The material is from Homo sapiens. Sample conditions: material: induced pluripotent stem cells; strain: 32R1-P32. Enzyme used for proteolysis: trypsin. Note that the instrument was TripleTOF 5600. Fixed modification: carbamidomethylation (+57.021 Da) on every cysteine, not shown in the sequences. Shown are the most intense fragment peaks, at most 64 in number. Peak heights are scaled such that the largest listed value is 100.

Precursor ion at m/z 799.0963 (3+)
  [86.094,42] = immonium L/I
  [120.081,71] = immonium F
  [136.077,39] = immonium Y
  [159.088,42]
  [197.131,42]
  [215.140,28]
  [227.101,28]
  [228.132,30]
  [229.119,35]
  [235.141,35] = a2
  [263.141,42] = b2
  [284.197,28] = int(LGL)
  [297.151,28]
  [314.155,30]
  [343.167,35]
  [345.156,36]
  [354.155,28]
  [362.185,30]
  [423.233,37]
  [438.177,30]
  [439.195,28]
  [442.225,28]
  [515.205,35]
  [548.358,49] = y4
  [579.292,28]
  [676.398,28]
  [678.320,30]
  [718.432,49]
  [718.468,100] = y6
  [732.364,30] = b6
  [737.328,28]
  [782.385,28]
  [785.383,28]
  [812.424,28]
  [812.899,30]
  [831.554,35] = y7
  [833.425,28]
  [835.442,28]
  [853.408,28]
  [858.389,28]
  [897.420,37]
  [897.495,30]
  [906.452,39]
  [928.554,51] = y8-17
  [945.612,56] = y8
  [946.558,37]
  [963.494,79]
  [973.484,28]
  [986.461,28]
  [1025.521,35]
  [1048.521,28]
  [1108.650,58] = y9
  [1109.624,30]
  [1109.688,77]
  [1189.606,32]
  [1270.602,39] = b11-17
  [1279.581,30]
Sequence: VYVQQNNVENVYNLGLIIFR 0.90
Error: -1.0 ppm | Protein's organism: Homo sapiens | Precursor neutral mass: 2394.267 Da | Order not shown by the fragments: V1-Y2, V3-N6, N7-V11, G15-L16, I17-R20